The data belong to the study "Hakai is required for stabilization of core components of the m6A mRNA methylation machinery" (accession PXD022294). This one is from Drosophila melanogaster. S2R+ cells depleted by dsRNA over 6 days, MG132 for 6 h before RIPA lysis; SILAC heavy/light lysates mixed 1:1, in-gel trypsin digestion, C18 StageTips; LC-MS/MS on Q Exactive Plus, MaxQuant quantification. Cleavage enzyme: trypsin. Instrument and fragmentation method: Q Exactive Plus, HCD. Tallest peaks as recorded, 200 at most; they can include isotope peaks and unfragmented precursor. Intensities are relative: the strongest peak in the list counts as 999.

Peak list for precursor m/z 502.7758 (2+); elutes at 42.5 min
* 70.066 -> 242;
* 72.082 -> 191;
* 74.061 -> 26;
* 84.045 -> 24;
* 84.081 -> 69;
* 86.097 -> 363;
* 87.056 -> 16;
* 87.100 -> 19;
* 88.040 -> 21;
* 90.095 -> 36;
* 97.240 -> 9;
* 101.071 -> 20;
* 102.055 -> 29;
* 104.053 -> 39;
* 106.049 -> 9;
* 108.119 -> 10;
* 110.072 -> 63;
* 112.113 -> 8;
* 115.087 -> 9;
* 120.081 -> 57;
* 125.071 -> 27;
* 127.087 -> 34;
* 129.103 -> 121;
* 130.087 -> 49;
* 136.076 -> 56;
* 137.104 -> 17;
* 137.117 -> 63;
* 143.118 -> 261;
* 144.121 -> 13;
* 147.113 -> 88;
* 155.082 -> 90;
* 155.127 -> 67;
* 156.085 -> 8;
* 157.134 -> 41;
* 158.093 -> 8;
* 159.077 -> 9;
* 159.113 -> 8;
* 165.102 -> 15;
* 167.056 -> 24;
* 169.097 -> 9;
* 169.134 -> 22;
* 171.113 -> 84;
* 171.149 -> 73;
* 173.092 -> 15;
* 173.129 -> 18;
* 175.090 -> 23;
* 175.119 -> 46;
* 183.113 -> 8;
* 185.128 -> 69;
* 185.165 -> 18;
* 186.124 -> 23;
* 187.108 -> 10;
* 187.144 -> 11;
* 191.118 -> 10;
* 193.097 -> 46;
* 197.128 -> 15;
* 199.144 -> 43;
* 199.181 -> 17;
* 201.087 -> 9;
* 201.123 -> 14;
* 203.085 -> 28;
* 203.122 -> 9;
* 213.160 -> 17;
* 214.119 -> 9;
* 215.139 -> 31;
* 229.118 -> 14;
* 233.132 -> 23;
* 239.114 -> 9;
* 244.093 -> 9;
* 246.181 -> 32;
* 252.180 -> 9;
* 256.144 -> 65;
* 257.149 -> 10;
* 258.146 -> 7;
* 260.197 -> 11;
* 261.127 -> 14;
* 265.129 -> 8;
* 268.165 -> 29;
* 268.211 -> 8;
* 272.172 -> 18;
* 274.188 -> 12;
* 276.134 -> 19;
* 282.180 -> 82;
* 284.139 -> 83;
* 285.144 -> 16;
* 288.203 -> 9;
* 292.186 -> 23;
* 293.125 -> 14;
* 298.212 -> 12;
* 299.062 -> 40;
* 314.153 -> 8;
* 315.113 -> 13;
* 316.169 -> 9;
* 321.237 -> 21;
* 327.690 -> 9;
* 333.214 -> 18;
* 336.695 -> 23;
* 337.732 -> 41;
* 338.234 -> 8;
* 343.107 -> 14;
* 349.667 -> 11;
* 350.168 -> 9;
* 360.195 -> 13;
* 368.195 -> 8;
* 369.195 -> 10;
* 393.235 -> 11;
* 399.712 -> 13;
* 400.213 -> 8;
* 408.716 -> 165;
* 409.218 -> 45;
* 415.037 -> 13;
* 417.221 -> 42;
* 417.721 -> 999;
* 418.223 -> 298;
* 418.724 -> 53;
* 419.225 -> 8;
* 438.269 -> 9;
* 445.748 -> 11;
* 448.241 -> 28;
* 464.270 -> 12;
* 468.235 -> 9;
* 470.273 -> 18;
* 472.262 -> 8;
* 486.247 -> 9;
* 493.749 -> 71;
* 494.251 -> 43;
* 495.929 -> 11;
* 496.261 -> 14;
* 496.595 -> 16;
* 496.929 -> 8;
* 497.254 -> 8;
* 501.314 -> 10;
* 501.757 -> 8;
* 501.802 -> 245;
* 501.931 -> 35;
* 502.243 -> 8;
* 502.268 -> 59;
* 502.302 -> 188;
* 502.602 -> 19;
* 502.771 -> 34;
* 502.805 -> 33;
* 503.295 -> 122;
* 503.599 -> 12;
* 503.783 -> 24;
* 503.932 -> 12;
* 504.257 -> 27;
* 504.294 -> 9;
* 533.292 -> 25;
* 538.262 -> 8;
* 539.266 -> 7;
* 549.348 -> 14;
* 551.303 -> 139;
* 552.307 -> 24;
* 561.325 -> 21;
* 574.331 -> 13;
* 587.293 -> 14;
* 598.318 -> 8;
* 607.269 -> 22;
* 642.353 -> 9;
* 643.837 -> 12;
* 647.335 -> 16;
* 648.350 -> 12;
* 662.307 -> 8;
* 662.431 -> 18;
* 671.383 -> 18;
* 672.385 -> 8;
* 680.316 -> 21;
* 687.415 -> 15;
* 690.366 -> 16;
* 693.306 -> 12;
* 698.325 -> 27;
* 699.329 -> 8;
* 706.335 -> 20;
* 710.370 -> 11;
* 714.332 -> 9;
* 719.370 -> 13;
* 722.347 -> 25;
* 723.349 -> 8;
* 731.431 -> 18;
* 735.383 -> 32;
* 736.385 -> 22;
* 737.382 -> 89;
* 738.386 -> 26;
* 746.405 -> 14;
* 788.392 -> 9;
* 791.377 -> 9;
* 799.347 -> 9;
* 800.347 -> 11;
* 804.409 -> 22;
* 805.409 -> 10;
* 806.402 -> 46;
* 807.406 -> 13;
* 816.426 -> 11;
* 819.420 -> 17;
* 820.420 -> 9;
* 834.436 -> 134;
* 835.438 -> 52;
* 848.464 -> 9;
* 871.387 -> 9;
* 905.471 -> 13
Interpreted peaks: 155.13 -> y(1) | 292.19 -> y(2) | 393.24 -> y(3) | 464.27 -> y(4) | 551.30 -> y(5) | 737.38 -> y(6) | 369.20 -> y(6)++ | 834.44 -> y(7) | 417.72 -> y(7)++ | 171.11 -> b(2) | 268.17 -> b(3) | 137.12 -> y(1)-H2O | 533.29 -> y(5)-H2O | 719.37 -> y(6)-H2O | 816.43 -> y(7)-H2O | 408.72 -> y(7)-H2O++ | 143.12 -> a(2) | 502.77 -> prec++ | 155.08 -> int(AT-H2O) | 159.08 -> int(SA) | 173.09 -> int(AT) | 239.11 -> int(TH) | 256.14 -> int(PW-CO) | 284.14 -> int(PW) | 680.32 -> int(PWSATH) | 70.07 -> imm. P | 74.06 -> imm. T | 86.10 -> imm. L/I | 110.07 -> imm. H | 87.10 -> imm. L/I iso1 | 144.12 -> a(2) iso1 | 156.09 -> int(AT-H2O) iso1 | 257.15 -> int(PW-CO) iso1 | 285.14 -> int(PW) iso1 | 409.22 -> y(7)-H2O++ iso1 | 418.22 -> y(7)++ iso1 | 418.72 -> y(7)++ iso2 | 419.23 -> y(7)++ iso3 | 552.31 -> y(5) iso1 | 738.39 -> y(6) iso1 | 835.44 -> y(7) iso1
Leading candidate: GLPWSATHK[Label:13C(6)15N(2)] [0.95]
PTMs: a heavy SILAC label on K9
Calculated mass: 1003.5331 Da
Intensity explained: 49%
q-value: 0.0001
Measured neutral mass: 1003.537 Da
Order not fixed by the main ion series: G1-L2